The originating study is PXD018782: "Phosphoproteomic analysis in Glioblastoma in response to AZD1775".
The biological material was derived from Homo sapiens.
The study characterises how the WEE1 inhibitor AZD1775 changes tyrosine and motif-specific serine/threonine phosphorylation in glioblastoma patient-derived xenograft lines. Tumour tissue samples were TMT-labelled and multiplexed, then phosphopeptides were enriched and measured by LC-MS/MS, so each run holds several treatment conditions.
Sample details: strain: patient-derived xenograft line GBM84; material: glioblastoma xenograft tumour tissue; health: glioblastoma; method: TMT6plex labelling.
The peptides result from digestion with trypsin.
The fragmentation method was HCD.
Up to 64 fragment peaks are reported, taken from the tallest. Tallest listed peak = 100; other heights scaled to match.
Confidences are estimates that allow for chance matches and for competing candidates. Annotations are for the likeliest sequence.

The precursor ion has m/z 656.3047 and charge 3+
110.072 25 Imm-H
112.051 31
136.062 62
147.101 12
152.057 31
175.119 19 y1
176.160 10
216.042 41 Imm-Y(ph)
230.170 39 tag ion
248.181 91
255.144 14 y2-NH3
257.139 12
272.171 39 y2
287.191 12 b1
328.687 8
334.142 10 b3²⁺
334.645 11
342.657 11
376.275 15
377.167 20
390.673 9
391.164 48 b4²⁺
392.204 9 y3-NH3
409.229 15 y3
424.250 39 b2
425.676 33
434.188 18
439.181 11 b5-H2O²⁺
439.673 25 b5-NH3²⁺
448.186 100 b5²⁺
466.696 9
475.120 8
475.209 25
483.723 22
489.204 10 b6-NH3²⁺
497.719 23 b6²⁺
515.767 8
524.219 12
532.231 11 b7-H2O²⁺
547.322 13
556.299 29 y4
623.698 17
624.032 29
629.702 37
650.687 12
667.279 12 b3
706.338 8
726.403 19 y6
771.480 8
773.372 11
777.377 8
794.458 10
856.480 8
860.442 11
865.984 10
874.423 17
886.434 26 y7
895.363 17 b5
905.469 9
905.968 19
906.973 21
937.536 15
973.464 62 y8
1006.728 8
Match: [+229.1629]-GHY[+79.9663]NNVSC[+57.0215]AVFHPR (high)
Chemical formula: C80[13C]4H125N25[15N]O25PS; Monoisotopic mass: 1965.8872 Da; Precursor error: +2.6 ppm; Explained intensity: 47%; Bond coverage: 12 of 13; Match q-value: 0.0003; Taxon: Homo sapiens; Precursor neutral mass: 1965.892 Da; Stretches of unproven order: A9-V10